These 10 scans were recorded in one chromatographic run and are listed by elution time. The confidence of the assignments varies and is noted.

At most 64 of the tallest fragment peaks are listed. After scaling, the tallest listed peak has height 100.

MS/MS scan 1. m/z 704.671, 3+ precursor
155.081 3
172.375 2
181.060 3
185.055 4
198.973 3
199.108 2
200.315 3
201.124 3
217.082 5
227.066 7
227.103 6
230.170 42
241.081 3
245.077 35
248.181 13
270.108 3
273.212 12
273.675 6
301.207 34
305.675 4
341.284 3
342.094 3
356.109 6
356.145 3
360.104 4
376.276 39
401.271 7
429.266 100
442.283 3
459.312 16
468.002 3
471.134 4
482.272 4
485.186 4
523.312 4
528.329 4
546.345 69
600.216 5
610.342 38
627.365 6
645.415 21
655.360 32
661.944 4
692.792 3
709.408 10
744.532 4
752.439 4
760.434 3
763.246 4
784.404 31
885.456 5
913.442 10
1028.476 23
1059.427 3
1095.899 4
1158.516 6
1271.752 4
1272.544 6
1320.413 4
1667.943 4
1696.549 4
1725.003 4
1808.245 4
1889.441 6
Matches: {"[+229.1629]-AQPEEEDEDEVSM[+15.9949]K[+229.1629] isolated at M+2": "99%"}
Identified fragments:
155.081 3 n/a
172.375 2 n/a
181.060 3 n/a
185.055 4 n/a
198.973 3 n/a
199.108 2 internal PE-CO
200.315 3 n/a
201.124 3 n/a
217.082 5 internal ED-CO
227.066 7 internal ED-H2O
227.103 6 internal PE
230.170 42 tag ion
241.081 3 n/a
245.077 35 internal ED
248.181 13 n/a
270.108 3 n/a
273.212 12 a1
273.675 6 y3-CH4SO^2
301.207 34 b1
305.675 4 y3^2
341.284 3 n/a
342.094 3 internal DED-H2O
356.109 6 n/a
356.145 3 internal PEE
360.104 4 internal DED
376.276 39 y1
401.271 7 a2
429.266 100 b2
442.283 3 n/a
459.312 16 y2-CH4SO
468.002 3 n/a
471.134 4 n/a
482.272 4 n/a
485.186 4 internal PEEE
523.312 4 y2
528.329 4 n/a
546.345 69 y3-CH4SO
600.216 5 internal PEEED
610.342 38 y3
627.365 6 a4
645.415 21 y4-CH4SO
655.360 32 b4
661.944 4 n/a
692.792 3 n/a
709.408 10 y4
744.532 4 n/a
752.439 4 n/a
760.434 3 n/a
763.246 4 n/a
784.404 31 b5
885.456 5 a6
913.442 10 b6
1028.476 23 b7
1059.427 3 n/a
1095.899 4 n/a
1158.516 6 n/a
1271.752 4 n/a
1272.544 6 b9
1320.413 4 n/a
1667.943 4 n/a
1696.549 4 n/a
1725.003 4 n/a
1808.245 4 n/a
1889.441 6 n/a

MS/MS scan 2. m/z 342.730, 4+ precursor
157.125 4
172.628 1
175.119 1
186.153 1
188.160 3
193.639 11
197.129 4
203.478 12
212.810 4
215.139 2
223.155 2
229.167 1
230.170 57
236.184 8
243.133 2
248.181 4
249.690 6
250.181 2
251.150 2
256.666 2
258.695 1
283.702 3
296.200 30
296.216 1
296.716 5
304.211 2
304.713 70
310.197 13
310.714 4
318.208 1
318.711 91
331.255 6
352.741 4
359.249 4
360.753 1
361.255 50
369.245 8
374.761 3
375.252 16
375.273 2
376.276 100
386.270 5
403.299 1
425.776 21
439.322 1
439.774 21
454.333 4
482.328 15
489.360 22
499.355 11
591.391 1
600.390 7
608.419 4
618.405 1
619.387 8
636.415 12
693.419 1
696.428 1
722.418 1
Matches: {"[+229.1629]-RLHLELK[+229.1629] isolated at M+1": "50%", "[+229.1629]-RIHLEIK[+229.1629] isolated at M+1": "50%"}
Identified fragments for the first candidate:
157.125 4 n/a
172.628 1 n/a
175.119 1 n/a
186.153 1 n/a
188.160 3 n/a
193.639 11 b1^2
197.129 4 n/a
203.478 12 n/a
212.810 4 b3^3
215.139 2 internal LE-CO
223.155 2 internal LH-CO
229.167 1 n/a
230.170 57 tag ion
236.184 8 n/a
243.133 2 internal LE
248.181 4 n/a
249.690 6 n/a
250.181 2 b2^2
251.150 2 internal LH
256.666 2 n/a
258.695 1 n/a
283.702 3 n/a
296.200 30 n/a
296.216 1 n/a
296.716 5 n/a
304.211 2 n/a
304.713 70 n/a
310.197 13 b3-NH3^2
310.714 4 n/a
318.208 1 n/a
318.711 91 b3^2
331.255 6 n/a
352.741 4 n/a
359.249 4 y1-NH3
360.753 1 n/a
361.255 50 n/a
369.245 8 n/a
374.761 3 n/a
375.252 16 b4^2
375.273 2 n/a
376.276 100 y1
386.270 5 b1
403.299 1 n/a
425.776 21 n/a
439.322 1 n/a
439.774 21 b5^2
454.333 4 n/a
482.328 15 b2-NH3
489.360 22 y2
499.355 11 b2
591.391 1 n/a
600.390 7 y3-H2O
608.419 4 a3
618.405 1 y3
619.387 8 b3-NH3
636.415 12 b3
693.419 1 n/a
696.428 1 n/a
722.418 1 n/a

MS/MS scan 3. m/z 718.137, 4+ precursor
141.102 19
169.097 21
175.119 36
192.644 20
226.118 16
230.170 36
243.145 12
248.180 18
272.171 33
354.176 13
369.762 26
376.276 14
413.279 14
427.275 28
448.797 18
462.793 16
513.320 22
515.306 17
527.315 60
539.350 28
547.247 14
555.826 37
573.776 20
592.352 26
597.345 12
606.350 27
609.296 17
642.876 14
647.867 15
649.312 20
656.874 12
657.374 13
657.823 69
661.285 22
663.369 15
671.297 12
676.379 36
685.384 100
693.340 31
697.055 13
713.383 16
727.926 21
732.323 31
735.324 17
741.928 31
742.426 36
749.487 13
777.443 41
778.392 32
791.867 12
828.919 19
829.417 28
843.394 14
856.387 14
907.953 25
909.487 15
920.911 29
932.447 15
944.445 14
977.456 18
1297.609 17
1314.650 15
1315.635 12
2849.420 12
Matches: {"[+229.1629]-RLGPLSAEGTTGLAPAGQTSEESRPR isolated at M+2": "99%"}
Identified fragments:
141.102 19 internal AP-CO
169.097 21 internal AP
175.119 36 y1
192.644 20 n/a
226.118 16 internal PAG
230.170 36 tag ion
243.145 12 n/a
248.180 18 n/a
272.171 33 y2
354.176 13 internal PAGQ
369.762 26 n/a
376.276 14 n/a
413.279 14 n/a
427.275 28 b6^2
448.797 18 n/a
462.793 16 b7^2
513.320 22 n/a
515.306 17 y4
527.315 60 b8^2
539.350 28 b3-NH3
547.247 14 n/a
555.826 37 b9^2
573.776 20 y10^2
592.352 26 n/a
597.345 12 b10-H2O^2
606.350 27 b10^2
609.296 17 y11^2
642.876 14 n/a
647.867 15 b11-H2O^2
649.312 20 y12-NH3^2
656.874 12 b11^2
657.374 13 b11^2 iso1
657.823 69 y12^2
661.285 22 n/a
663.369 15 n/a
671.297 12 n/a
676.379 36 b12-H2O^2
685.384 100 b12^2
693.340 31 y13^2
697.055 13 n/a
713.383 16 precursor-NH3^4
727.926 21 n/a
732.323 31 n/a
735.324 17 n/a
741.928 31 b13^2
742.426 36 b13^2 iso1
749.487 13 b5-NH3
777.443 41 b14^2
778.392 32 y15^2
791.867 12 n/a
828.919 19 y16^2
829.417 28 y16^2 iso1
843.394 14 y7-NH3
856.387 14 n/a
907.953 25 y18^2
909.487 15 n/a
920.911 29 n/a
932.447 15 n/a
944.445 14 y8-NH3
977.456 18 n/a
1297.609 17 y12-NH3
1314.650 15 n/a
1315.635 12 n/a
2849.420 12 n/a

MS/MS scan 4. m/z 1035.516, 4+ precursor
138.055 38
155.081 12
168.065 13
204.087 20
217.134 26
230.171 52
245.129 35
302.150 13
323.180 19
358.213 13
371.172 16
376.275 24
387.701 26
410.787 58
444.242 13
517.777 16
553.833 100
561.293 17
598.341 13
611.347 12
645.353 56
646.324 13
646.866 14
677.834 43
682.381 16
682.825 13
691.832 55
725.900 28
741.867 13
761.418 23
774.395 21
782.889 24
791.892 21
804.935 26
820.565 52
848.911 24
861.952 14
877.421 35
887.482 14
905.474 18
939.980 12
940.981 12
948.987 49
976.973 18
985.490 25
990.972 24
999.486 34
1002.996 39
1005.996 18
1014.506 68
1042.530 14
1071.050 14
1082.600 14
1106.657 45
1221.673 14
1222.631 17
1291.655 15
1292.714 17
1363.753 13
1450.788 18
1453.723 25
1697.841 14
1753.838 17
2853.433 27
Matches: {"[+229.1629]-RGSDELFSTC[+57.0215]VTNGPFIMSSNSASAAN[+0.9840]GNDSK[+229.1629]K[+229.1629] isolated at M+1": "90%"}
Identified fragments:
138.055 38 n/a
155.081 12 internal GP
168.065 13 n/a
204.087 20 n/a
217.134 26 internal PF-CO
230.171 52 tag ion
245.129 35 internal PF
302.150 13 internal GPF
323.180 19 b4^2
358.213 13 internal PFI
371.172 16 n/a
376.275 24 y1
387.701 26 b5^2
410.787 58 y3^2
444.242 13 b6^2
517.777 16 b7^2
553.833 100 y6^2
561.293 17 b8^2
598.341 13 n/a
611.347 12 y7^2
645.353 56 b4
646.324 13 n/a
646.866 14 y8^2
677.834 43 n/a
682.381 16 y9^2
682.825 13 b10-H2O^2
691.832 55 b10^2
725.900 28 y10^2
741.867 13 n/a
761.418 23 y11^2
774.395 21 b5
782.889 24 b12-H2O^2
791.892 21 b12^2
804.935 26 y12^2
820.565 52 y3
848.911 24 b13^2
861.952 14 y13^2
877.421 35 b14^2
887.482 14 b6
905.474 18 y14^2
939.980 12 y15-H2O^2
940.981 12 n/a
948.987 49 y15^2
976.973 18 n/a
985.490 25 n/a
990.972 24 b16-NH3^2
999.486 34 b16^2
1002.996 39 n/a
1005.996 18 y16-NH3^2
1014.506 68 y16^2
1042.530 14 n/a
1071.050 14 y17^2
1082.600 14 n/a
1106.657 45 y6
1221.673 14 y7
1222.631 17 b9
1291.655 15 n/a
1292.714 17 y8
1363.753 13 y9
1450.788 18 y10
1453.723 25 n/a
1697.841 14 n/a
1753.838 17 b14
2853.433 27 n/a

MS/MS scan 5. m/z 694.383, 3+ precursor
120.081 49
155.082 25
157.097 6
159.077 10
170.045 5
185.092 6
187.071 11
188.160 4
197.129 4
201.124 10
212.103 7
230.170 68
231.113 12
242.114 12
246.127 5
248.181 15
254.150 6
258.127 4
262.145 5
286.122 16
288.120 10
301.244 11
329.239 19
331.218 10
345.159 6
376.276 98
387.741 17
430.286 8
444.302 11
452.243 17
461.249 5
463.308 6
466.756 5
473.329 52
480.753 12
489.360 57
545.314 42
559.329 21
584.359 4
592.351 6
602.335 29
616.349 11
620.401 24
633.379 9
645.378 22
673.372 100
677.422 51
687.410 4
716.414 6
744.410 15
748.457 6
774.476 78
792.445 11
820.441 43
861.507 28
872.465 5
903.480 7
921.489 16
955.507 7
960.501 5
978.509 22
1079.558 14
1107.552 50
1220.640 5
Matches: {"[+229.1629]-VTN[+0.9840]GAFTGEISPGMIK[+229.1629]": "99%"}
Identified fragments:
120.081 49 immonium F
155.082 25 internal PG
157.097 6 internal SP-CO
159.077 10 internal TG
170.045 5 n/a
185.092 6 internal SP
187.071 11 internal GE
188.160 4 n/a
197.129 4 n/a
201.124 10 internal IS
212.103 7 n/a
230.170 68 tag ion
231.113 12 n/a
242.114 12 internal SPG
246.127 5 n/a
248.181 15 n/a
254.150 6 n/a
258.127 4 n/a
262.145 5 n/a
286.122 16 internal PGM
288.120 10 internal TGE
301.244 11 a1
329.239 19 b1
331.218 10 n/a
345.159 6 n/a
376.276 98 y1
387.741 17 y5^2
430.286 8 b2
444.302 11 n/a
452.243 17 n/a
461.249 5 n/a
463.308 6 n/a
466.756 5 n/a
473.329 52 n/a
480.753 12 n/a
489.360 57 y2
545.314 42 b3
559.329 21 n/a
584.359 4 n/a
592.351 6 n/a
602.335 29 b4
616.349 11 n/a
620.401 24 y3
633.379 9 n/a
645.378 22 a5
673.372 100 b5
677.422 51 y4
687.410 4 n/a
716.414 6 n/a
744.410 15 n/a
748.457 6 n/a
774.476 78 y5
792.445 11 a6
820.441 43 b6
861.507 28 y6
872.465 5 n/a
903.480 7 b7-H2O
921.489 16 b7
955.507 7 n/a
960.501 5 b8-H2O
978.509 22 b8
1079.558 14 a9
1107.552 50 b9
1220.640 5 b10

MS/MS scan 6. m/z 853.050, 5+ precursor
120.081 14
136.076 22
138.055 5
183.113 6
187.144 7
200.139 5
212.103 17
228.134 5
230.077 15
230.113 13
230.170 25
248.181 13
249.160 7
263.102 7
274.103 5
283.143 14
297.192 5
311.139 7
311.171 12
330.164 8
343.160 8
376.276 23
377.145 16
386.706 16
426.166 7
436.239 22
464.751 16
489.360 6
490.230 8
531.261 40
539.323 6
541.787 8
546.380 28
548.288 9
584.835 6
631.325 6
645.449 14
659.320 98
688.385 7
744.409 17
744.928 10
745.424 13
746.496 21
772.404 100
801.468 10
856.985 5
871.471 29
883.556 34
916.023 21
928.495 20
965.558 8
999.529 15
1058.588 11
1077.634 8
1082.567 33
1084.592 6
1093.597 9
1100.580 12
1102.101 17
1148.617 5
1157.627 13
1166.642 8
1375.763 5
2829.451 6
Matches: {"[+229.1629]-EGDQIVGATIYFDNLQSGEVTQLLNTM[+15.9949]GHHTVGLK[+229.1629] isolated at M+1": "80%", "none of these": "20%"}
Identified fragments:
120.081 14 immonium F
136.076 22 immonium Y
138.055 5 n/a
183.113 6 n/a
187.144 7 n/a
200.139 5 internal NL-CO
212.103 17 internal TQ-H2O
228.134 5 internal NL
230.077 15 internal DN
230.113 13 internal TQ
230.170 25 tag ion
248.181 13 n/a
249.160 7 n/a
263.102 7 internal FD
274.103 5 internal SGE
283.143 14 internal YF-CO
297.192 5 n/a
311.139 7 internal YF
311.171 12 n/a
330.164 8 internal EVT
343.160 8 internal DNL
376.276 23 y1
377.145 16 internal FDN
386.706 16 n/a
426.166 7 internal YFD
436.239 22 n/a
464.751 16 n/a
489.360 6 y2
490.230 8 internal FDNL
531.261 40 b3
539.323 6 y8^2
541.787 8 n/a
546.380 28 y3
548.288 9 n/a
584.835 6 n/a
631.325 6 a4
645.449 14 y4
659.320 98 b4
688.385 7 n/a
744.409 17 a5
744.928 10 n/a
745.424 13 n/a
746.496 21 y5
772.404 100 b5
801.468 10 n/a
856.985 5 n/a
871.471 29 b6
883.556 34 y6
916.023 21 n/a
928.495 20 b7
965.558 8 n/a
999.529 15 b8
1058.588 11 n/a
1077.634 8 y8
1082.567 33 b9-H2O
1084.592 6 n/a
1093.597 9 n/a
1100.580 12 b9
1102.101 17 n/a
1148.617 5 n/a
1157.627 13 n/a
1166.642 8 n/a
1375.763 5 y11-CH4SO
2829.451 6 n/a

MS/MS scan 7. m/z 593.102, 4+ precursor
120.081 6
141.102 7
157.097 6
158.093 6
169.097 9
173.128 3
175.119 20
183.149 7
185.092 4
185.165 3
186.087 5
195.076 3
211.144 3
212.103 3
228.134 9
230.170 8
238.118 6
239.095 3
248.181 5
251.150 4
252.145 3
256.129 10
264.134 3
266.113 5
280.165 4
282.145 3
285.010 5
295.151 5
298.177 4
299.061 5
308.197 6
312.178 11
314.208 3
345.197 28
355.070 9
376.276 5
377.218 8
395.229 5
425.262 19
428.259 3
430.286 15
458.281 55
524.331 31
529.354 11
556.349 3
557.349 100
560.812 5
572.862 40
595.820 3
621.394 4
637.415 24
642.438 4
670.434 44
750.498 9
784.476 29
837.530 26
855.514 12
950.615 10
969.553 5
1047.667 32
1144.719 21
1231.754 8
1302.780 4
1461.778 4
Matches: {"[+229.1629]-DIVINANPASPPLSLLVLHR isolated at M+1": "99%"}
Identified fragments:
120.081 6 n/a
141.102 7 internal PA-CO
157.097 6 internal SP-CO
158.093 6 y1-NH3
169.097 9 internal PA
173.128 3 n/a
175.119 20 y1
183.149 7 internal PL-CO
185.092 4 internal SP
185.165 3 n/a
186.087 5 internal NA
195.076 3 n/a
211.144 3 internal PL
212.103 3 internal NP
228.134 9 internal IN
230.170 8 tag ion
238.118 6 internal PAS-H2O
239.095 3 n/a
248.181 5 n/a
251.150 4 internal LH
252.145 3 n/a
256.129 10 internal PAS
264.134 3 internal SPP-H2O
266.113 5 n/a
280.165 4 internal PLS-H2O
282.145 3 internal SPP
285.010 5 n/a
295.151 5 y2-NH3
298.177 4 internal PLS
299.061 5 n/a
308.197 6 internal PPL
312.178 11 y2
314.208 3 internal LSL
345.197 28 b1
355.070 9 n/a
376.276 5 n/a
377.218 8 n/a
395.229 5 internal SPPL
425.262 19 y3
428.259 3 n/a
430.286 15 a2
458.281 55 b2
524.331 31 y4
529.354 11 a3
556.349 3 n/a
557.349 100 b3
560.812 5 n/a
572.862 40 y10^2
595.820 3 n/a
621.394 4 internal PPLSLL
637.415 24 y5
642.438 4 a4
670.434 44 b4
750.498 9 y6
784.476 29 b5
837.530 26 y7
855.514 12 b6
950.615 10 y8
969.553 5 b7
1047.667 32 y9
1144.719 21 y10
1231.754 8 y11
1302.780 4 y12
1461.778 4 n/a

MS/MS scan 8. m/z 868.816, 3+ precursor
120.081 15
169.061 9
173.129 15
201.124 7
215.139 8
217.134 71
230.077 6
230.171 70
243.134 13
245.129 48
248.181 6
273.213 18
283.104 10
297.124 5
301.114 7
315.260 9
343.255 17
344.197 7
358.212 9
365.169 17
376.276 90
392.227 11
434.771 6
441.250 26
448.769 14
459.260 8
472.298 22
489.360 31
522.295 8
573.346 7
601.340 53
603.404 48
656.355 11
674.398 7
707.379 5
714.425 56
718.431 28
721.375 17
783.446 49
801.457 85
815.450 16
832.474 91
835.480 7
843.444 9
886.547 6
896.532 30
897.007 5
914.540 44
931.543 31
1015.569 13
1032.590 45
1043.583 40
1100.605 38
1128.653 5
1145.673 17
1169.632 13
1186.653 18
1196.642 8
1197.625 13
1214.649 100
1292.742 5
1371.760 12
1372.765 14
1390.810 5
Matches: {"[+229.1629]-LEELSLEGNPFLTVNDNLK[+229.1629] isolated at M+1": "99%"}
Identified fragments:
120.081 15 immonium F
169.061 9 n/a
173.129 15 internal LS-CO
201.124 7 internal LS
215.139 8 internal LT
217.134 71 internal PF-CO
230.077 6 internal ND
230.171 70 tag ion
243.134 13 internal EL
245.129 48 internal PF
248.181 6 n/a
273.213 18 n/a
283.104 10 internal EGN-H2O
297.124 5 n/a
301.114 7 internal EGN
315.260 9 a1
343.255 17 b1
344.197 7 n/a
358.212 9 internal PFL
365.169 17 n/a
376.276 90 y1
392.227 11 n/a
434.771 6 n/a
441.250 26 n/a
448.769 14 n/a
459.260 8 internal PFLT
472.298 22 b2
489.360 31 y2
522.295 8 n/a
573.346 7 y8^2
601.340 53 b3
603.404 48 y3
656.355 11 n/a
674.398 7 n/a
707.379 5 n/a
714.425 56 b4
718.431 28 y4
721.375 17 n/a
783.446 49 b5-H2O
801.457 85 b5
815.450 16 y5-NH3
832.474 91 y5
835.480 7 n/a
843.444 9 n/a
886.547 6 a6
896.532 30 b6-H2O
897.007 5 n/a
914.540 44 b6
931.543 31 y6
1015.569 13 y7-NH3
1032.590 45 y7
1043.583 40 b7
1100.605 38 b8
1128.653 5 y8-NH3
1145.673 17 y8
1169.632 13 n/a
1186.653 18 a9
1196.642 8 b9-H2O
1197.625 13 b9-NH3
1214.649 100 b9
1292.742 5 y9
1371.760 12 n/a
1372.765 14 y10-NH3
1390.810 5 n/a

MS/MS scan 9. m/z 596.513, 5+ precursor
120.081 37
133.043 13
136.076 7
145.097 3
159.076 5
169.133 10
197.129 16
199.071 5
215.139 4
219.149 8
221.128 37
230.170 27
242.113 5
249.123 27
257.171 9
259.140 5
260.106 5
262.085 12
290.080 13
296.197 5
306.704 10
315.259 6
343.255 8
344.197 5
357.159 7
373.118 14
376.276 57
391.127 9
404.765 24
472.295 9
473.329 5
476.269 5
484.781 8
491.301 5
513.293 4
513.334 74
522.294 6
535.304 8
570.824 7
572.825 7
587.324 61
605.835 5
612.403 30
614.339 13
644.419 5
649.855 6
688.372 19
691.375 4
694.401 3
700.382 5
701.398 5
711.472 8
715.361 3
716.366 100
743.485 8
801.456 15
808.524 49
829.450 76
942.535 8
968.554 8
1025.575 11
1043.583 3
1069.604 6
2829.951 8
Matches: {"[+229.1629]-IEDELITFVC[+57.0215]ETASATC[+57.0215]PVVHK[+229.1629] isolated at M+1": "99%"}
Identified fragments:
120.081 37 immonium F
133.043 13 immonium C(cam)
136.076 7 n/a
145.097 3 n/a
159.076 5 internal AS
169.133 10 internal PV-CO
197.129 16 internal PV
199.071 5 n/a
215.139 4 internal IT
219.149 8 n/a
221.128 37 internal TF-CO
230.170 27 tag ion
242.113 5 n/a
249.123 27 internal TF
257.171 9 y2^2
259.140 5 n/a
260.106 5 internal VC[+57.0215]
262.085 12 internal TC[+57.0215]
290.080 13 internal C[+57.0215]E
296.197 5 internal PVV
306.704 10 y3^2
315.259 6 a1
343.255 8 b1
344.197 5 n/a
357.159 7 internal C[+57.0215]PV
373.118 14 internal C[+57.0215]ET-H2O
376.276 57 y1
391.127 9 internal C[+57.0215]ET
404.765 24 y5^2
472.295 9 b2
473.329 5 n/a
476.269 5 y6-NH3^2
484.781 8 y6^2
491.301 5 n/a
513.293 4 n/a
513.334 74 y2
522.294 6 n/a
535.304 8 y7^2
570.824 7 y8^2
572.825 7 n/a
587.324 61 b3
605.835 5 n/a
612.403 30 y3
614.339 13 y9^2
644.419 5 n/a
649.855 6 y10^2
688.372 19 a4
691.375 4 y11-H2O^2
694.401 3 n/a
700.382 5 y11^2
701.398 5 n/a
711.472 8 y4
715.361 3 n/a
716.366 100 b4
743.485 8 n/a
801.456 15 a5
808.524 49 y5
829.450 76 b5
942.535 8 b6
968.554 8 y6
1025.575 11 b7-H2O
1043.583 3 b7
1069.604 6 y7
2829.951 8 n/a

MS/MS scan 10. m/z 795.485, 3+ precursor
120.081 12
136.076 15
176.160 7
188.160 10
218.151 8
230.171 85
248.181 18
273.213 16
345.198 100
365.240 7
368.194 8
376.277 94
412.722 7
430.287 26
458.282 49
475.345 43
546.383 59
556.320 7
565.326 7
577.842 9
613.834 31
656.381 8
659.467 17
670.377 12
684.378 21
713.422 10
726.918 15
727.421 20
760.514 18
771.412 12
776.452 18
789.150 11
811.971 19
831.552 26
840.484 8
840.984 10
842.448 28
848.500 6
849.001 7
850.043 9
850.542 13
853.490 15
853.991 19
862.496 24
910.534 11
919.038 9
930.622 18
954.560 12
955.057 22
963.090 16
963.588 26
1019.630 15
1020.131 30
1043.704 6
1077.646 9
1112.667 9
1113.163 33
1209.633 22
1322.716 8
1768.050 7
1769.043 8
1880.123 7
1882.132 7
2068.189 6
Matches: {"[+229.1629]-DLPESALRDLIVATIAVK[+229.1629] isolated at M+2": "99%"}
Identified fragments:
120.081 12 n/a
136.076 15 n/a
176.160 7 n/a
188.160 10 n/a
218.151 8 n/a
230.171 85 tag ion
248.181 18 n/a
273.213 16 n/a
345.198 100 b1
365.240 7 n/a
368.194 8 n/a
376.277 94 y1
412.722 7 n/a
430.287 26 a2
458.282 49 b2
475.345 43 y2
546.383 59 y3
556.320 7 b8^2
565.326 7 n/a
577.842 9 n/a
613.834 31 b9^2
656.381 8 a4
659.467 17 y4
670.377 12 b10^2
684.378 21 b4
713.422 10 n/a
726.918 15 b11^2
727.421 20 b11^2 iso1
760.514 18 y5
771.412 12 b5
776.452 18 b12^2
789.150 11 precursor-NH3^3
811.971 19 b13^2
831.552 26 y6
840.484 8 n/a
840.984 10 n/a
842.448 28 b6
848.500 6 n/a
849.001 7 n/a
850.043 9 y14^2
850.542 13 y14^2 iso1
853.490 15 b14-H2O^2
853.991 19 b14-H2O^2 iso1
862.496 24 b14^2
910.534 11 n/a
919.038 9 b15^2
930.622 18 y7
954.560 12 b16^2
955.057 22 b16^2 iso1
963.090 16 y16^2
963.588 26 y16^2 iso1
1019.630 15 y17^2
1020.131 30 y17^2 iso1
1043.704 6 y8
1077.646 9 n/a
1112.667 9 n/a
1113.163 33 n/a
1209.633 22 b9-NH3
1322.716 8 b10-NH3
1768.050 7 n/a
1769.043 8 n/a
1880.123 7 n/a
1882.132 7 n/a
2068.189 6 n/a

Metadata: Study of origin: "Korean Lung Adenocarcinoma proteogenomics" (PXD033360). In terms of species, the sample is from Homo sapiens. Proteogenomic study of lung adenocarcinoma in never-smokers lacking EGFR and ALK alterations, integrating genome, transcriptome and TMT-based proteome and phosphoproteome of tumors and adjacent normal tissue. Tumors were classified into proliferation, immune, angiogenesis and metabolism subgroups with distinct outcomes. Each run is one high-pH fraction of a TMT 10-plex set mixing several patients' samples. Sample conditions: material: lung tissue; clinical group: never-smoker lung adenocarcinoma without EGFR or ALK alteration; extract: tryptic peptides, high-pH reversed-phase fraction, global proteome; fraction: 20. Proteolytic enzyme: trypsin. Spectra from Q Exactive, fragmentation method HCD.